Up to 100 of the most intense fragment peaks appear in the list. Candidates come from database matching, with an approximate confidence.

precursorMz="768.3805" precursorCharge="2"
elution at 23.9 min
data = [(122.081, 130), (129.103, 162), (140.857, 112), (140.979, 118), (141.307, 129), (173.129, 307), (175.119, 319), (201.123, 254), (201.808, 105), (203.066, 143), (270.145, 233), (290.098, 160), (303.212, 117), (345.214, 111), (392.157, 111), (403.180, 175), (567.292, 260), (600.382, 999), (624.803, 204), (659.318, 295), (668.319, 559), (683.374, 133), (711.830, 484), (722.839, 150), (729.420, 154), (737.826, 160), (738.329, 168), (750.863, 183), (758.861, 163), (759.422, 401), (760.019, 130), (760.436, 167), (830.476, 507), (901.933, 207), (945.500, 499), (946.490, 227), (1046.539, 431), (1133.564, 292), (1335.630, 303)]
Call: LSSDSTDTEPVTKR, confident, 99%
Modifications: none
Chemical formula: C62H106N18O27
Monoisotopic mass: 1534.7475 Da
Error: -0.7 ppm
Backbone bonds with an ion: 11 of 13
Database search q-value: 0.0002
Protein match: MBD domain-containing protein (AXG93_3102s1610, A0A176W8J5)
Position in protein: 96-109
Protein's organism: Marchantia polymorpha
Neutral mass: 1534.746 Da
Order not shown by the fragments: P10-T12
Labelled peaks: 175.119 [y1] | 303.212 [y2] | 600.382 [y5] | 729.420 [y6] | 830.476 [y7] | 945.500 [y8] | 1046.539 [y9] | 1133.564 [y10] | 567.292 [y10++] | 624.803 [y11++] | 1335.630 [y12] | 668.319 [y12++] | 711.830 [y13++] | 201.123 [b2] | 403.180 [b4] | 659.318 [y12-H2O++] | 270.145 [b3-H2O] | 173.129 [a2] | 203.066 [SD internal] | 290.098 [SSD internal]

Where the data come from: Organism: Marchantia polymorpha. The sample: run type: fraction series; material: thallus with rhizoids; pooled conditions: Tak-1, Tak-2, Mpfer-1, Mpmri-1; extract: strong cation exchange fractionation; fraction: SCX fraction 6. The proteins underwent trypsin digestion. The fragmentation method was HCD, and the measurements were made on Q Exactive Plus.